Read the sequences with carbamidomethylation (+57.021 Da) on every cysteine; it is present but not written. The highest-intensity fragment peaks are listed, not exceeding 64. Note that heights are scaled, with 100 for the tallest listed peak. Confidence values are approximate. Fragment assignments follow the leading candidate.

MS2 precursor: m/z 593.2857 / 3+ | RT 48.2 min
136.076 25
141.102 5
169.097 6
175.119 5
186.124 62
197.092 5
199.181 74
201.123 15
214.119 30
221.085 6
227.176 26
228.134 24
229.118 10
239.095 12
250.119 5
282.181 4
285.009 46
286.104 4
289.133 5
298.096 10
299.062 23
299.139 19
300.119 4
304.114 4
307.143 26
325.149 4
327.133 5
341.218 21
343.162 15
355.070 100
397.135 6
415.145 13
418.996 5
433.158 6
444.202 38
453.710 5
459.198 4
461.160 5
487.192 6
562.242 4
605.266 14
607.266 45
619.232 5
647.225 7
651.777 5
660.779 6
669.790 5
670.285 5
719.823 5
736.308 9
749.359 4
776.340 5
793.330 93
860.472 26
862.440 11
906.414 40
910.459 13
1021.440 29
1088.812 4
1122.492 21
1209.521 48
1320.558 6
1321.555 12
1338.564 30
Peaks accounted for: 307.14 y2; 444.20 y3; 607.27 y4; 736.31 y5; 793.33 y6; 906.41 y7; 453.71 y7++; 1021.44 y8; 1122.49 y9; 1209.52 y10; 605.27 y10++; 1338.56 y11; 669.79 y11++; 776.34 y13++; 227.18 b2; 341.22 b3; 289.13 y2-H2O; 1320.56 y11-H2O; 660.78 y11-H2O++; 199.18 a2; 186.12 int NV-CO; 201.12 int VE-CO; 214.12 int NV; 228.13 int LN; 229.12 int VE; 286.10 int STD-H2O; 298.10 int HC; 304.11 int STD; 325.15 int NVE-H2O; 343.16 int NVE; 433.16 int ESTD; 461.16 int YHC; 487.19 int GEYH; 136.08 imm(Y)
Best candidate: ILNVESTDIGEYHCK (very strong, 99%)
Mods: only the fixed ones
Monoisotopic mass: 1776.8352 Da
Precursor error: +0.0 ppm
Matched intensity: 67%
Bond coverage: 12 of 14
Taxon: Mus musculus
Measured neutral mass: 1776.835 Da

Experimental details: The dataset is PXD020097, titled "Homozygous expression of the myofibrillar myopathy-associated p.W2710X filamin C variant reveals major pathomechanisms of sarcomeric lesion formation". The biological material was derived from Mus musculus. The study examines homozygous knock-in mice carrying the myofibrillar myopathy-associated filamin C p.W2711X truncation to uncover mechanisms of sarcomeric lesion formation. Type I and type II fibers were laser-microdissected from soleus muscle of homozygous and wild-type mice and compared by label-free spectral-counting proteomics. Proteins were cut into peptides with trypsin. Which instrument? Q Exactive.